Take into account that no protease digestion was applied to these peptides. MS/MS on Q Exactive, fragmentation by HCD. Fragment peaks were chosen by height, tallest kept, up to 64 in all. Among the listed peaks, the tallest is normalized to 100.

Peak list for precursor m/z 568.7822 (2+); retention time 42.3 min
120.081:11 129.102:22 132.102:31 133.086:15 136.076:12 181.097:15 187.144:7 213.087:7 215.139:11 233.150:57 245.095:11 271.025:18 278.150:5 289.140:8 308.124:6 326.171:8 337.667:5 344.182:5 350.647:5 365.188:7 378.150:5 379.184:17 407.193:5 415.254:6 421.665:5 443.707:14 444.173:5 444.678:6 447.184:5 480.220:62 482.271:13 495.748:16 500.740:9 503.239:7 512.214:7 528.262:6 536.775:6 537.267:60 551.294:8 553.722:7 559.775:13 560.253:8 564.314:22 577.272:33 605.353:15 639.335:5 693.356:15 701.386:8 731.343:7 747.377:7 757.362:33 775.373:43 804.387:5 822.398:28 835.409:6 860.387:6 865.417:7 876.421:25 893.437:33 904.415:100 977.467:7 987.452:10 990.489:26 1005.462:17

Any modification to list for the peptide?
Yes (cyclisation to pyroglutamate on the N-terminus).

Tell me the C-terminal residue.
Residue: leucine or isoleucine (L/I).

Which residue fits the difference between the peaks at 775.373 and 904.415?
The gap amounts to 129.042; the matching residue is glutamate (E) at residue mass 129.043.

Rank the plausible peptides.
[-17.0265]-QPRDPPTETL [confident, 99%]

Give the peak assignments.
- b8, 904.415
- b4, 480.220
- y2, 233.150
- b7, 775.373
- b5, 577.272
- b7-H2O, 757.362
- y1, 132.102
- a8, 876.421
- b7-H2O++, 379.184
- b9, 1005.462
- a2, 181.097
- b8-H2O++, 443.707
- precursor-H2O++, 559.775
- y2-H2O, 215.139
- b9-H2O, 987.452
- b5++, 289.140
- a7, 747.377
- a9, 977.467
- internal DP, 213.087
- b9++, 503.239
- y6-H2O, 639.335
- b6++, 337.667
- y3-H2O, 344.182
Probably mixed in: M[+15.9949]PAEEFREL/2 at m/z 569.27, with b2 245.095, y4 564.314, y5 693.356, y6 822.398, y7 893.437, y8 990.489